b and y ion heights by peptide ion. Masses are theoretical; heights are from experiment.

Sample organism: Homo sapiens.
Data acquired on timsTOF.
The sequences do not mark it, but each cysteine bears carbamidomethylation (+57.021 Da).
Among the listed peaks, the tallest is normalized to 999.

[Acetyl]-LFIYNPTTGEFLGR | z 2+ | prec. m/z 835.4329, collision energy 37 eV
mass=303.170;height=256 b2
mass=345.224;height=705 y3
mass=416.254;height=999 b3
mass=492.293;height=271 y4
mass=579.318;height=534 b4
mass=621.336;height=953 y5
mass=678.357;height=666 y6
mass=693.361;height=867 b5
mass=779.405;height=813 y7
mass=880.452;height=287 y8
mass=891.461;height=263 b7
mass=977.505;height=612 y9
mass=1091.548;height=480 y10
mass=1178.573;height=364 b10
mass=1254.611;height=271 y11
mass=1367.695;height=395 y12

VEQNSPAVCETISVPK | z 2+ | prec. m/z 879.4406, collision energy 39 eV
mass=244.166;height=999 y2
mass=343.234;height=754 y3
mass=357.177;height=489 b3
mass=430.266;height=459 y4
mass=471.220;height=683 b4
mass=558.252;height=642 b5
mass=726.342;height=897 b7
mass=773.440;height=367 y7
mass=933.471;height=775 y8
mass=1200.629;height=316 y11
mass=1287.661;height=642 y12
mass=1401.704;height=856 y13

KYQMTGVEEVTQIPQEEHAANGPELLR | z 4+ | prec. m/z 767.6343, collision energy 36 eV
mass=292.166;height=105 b2
mass=404.705;height=56 b7++
mass=420.224;height=102 b3
mass=533.747;height=118 b9++
mass=539.294;height=174 y10++
mass=583.282;height=219 b10++
mass=627.382;height=92 y5
mass=633.805;height=232 b11++
mass=652.312;height=152 b5
mass=668.336;height=170 y12++
mass=684.404;height=205 y6
mass=697.835;height=181 b12++
mass=709.334;height=49 b6
mass=732.365;height=167 y13++
mass=780.892;height=999 y14++
mass=798.447;height=94 y7
mass=802.903;height=127 b14++
mass=808.402;height=152 b7
mass=837.434;height=89 y15++
mass=869.484;height=152 y8
mass=901.463;height=241 y16++
mass=937.445;height=160 b8
mass=940.521;height=92 y9
mass=951.987;height=194 y17++
mass=1001.521;height=127 y18++
mass=1066.487;height=130 b9
mass=1077.580;height=201 y10
mass=1100.023;height=143 b19++
mass=1130.564;height=216 y20++
mass=1165.556;height=72 b10
mass=1206.623;height=98 y11
mass=1266.604;height=74 b11
mass=1335.665;height=98 y12
mass=1394.662;height=85 b12

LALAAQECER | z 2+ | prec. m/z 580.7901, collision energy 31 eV
mass=298.213;height=999 b3
mass=369.250;height=540 b4
mass=593.235;height=383 y4
mass=721.293;height=630 y5
mass=792.331;height=287 y6
mass=863.368;height=513 y7
mass=976.452;height=438 y8
mass=1047.489;height=472 y9

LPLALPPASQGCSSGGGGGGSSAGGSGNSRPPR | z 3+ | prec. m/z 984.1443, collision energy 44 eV
mass=395.265;height=458 b4
mass=508.349;height=999 b5
mass=605.402;height=394 b6
mass=984.497;height=742 y10
mass=1124.989;height=733 y26++
mass=1222.042;height=632 y28++
mass=1278.584;height=724 y29++
mass=1370.644;height=916 y31++

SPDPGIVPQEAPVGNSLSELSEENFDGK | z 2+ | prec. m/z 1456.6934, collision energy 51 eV
mass=454.193;height=848 b5
mass=666.346;height=999 b7
mass=925.390;height=813 y8
mass=1091.537;height=558 b11
mass=1458.722;height=825 b15

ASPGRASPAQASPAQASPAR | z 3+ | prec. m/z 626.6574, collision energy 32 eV
mass=462.238;height=828 b10++
mass=478.251;height=378 y10++
mass=540.289;height=290 b6
mass=541.273;height=248 b12++
mass=542.281;height=727 y11++
mass=626.326;height=999 y13++
mass=627.321;height=851 b7
mass=795.411;height=620 b9
mass=860.448;height=443 y18++
mass=884.458;height=615 y9
mass=955.496;height=851 y10
mass=1083.554;height=390 y11

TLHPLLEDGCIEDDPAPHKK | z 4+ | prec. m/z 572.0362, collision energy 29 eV
mass=275.208;height=243 y2
mass=281.671;height=243 b5++
mass=339.208;height=285 y6++
mass=352.198;height=345 b3
mass=396.722;height=612 y7++
mass=412.267;height=81 y3
mass=449.251;height=207 b4
mass=454.235;height=264 y8++
mass=460.248;height=342 b8++
mass=488.759;height=345 b9++
mass=509.319;height=390 y4
mass=518.757;height=408 y9++
mass=562.335;height=180 b5
mass=575.299;height=999 y10++
mass=580.357;height=312 y5
mass=625.316;height=195 b11++
mass=655.314;height=210 y11++
mass=675.419;height=579 b6
mass=677.409;height=345 y6
mass=683.825;height=306 y12++
mass=741.338;height=177 y13++
mass=792.436;height=144 y7
mass=804.461;height=216 b7
mass=805.859;height=336 y14++
mass=907.463;height=495 y8
mass=919.488;height=126 b8
mass=976.510;height=183 b9
mass=1036.506;height=186 y9
mass=1136.541;height=93 b10
mass=1149.590;height=96 y10
mass=1249.625;height=156 b11